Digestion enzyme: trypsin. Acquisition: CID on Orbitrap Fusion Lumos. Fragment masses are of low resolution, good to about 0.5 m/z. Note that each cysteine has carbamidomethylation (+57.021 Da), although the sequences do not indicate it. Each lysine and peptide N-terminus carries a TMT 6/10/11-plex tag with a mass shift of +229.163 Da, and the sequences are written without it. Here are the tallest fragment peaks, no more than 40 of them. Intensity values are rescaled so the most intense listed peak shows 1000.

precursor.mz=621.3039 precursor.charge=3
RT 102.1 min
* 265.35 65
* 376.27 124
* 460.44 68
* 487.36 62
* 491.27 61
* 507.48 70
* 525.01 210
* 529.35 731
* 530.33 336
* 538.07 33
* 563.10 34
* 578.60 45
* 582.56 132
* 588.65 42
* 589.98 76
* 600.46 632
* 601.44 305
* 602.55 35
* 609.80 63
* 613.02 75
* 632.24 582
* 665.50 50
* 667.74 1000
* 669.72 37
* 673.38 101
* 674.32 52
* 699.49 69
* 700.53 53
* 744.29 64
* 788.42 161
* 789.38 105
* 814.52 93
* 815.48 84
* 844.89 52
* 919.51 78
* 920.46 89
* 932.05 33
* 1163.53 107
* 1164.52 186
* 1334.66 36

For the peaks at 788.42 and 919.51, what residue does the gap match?
The spacing of 131.09 matches methionine (M), whose residue mass is 131.04.

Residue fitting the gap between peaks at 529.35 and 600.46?
Delta = 71.11; match: alanine (A) (residue mass 71.04).

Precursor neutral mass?
1860.890 Da, found by subtracting 1.00728 from the m/z and multiplying the difference by 3.

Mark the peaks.
mz,ion
529.35,y5
265.35,y5^2
600.46,y6 +A
699.49,y7 +V
814.52,y8 +D
538.07,y10^2 +ME
487.36,b3 +EGA
673.38,b4 +W
788.42,b5 +D
919.51,b6 +M
525.01,b7^2 +E
1163.53,b8 +D
582.56,b8^2
632.24,b9^2 +V
667.74,b10^2 +A
530.33,y5 isotope
601.44,y6 isotope
674.32,b4 isotope
789.38,b5 isotope

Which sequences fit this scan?
EGAWDMEDVAPTGVR (confident)

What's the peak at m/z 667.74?
The annotation at m/z 667.74 is b10^2, which stands for the first 10 residues (EGAWDMEDVA), charge 2+.

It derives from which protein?
PHD and RING finger domain-containing protein 1 (PHRF1, Q9P1Y6), residues 1433 to 1447.

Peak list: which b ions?
b3, b4, b5, b6, b7, b8, b9 and b10.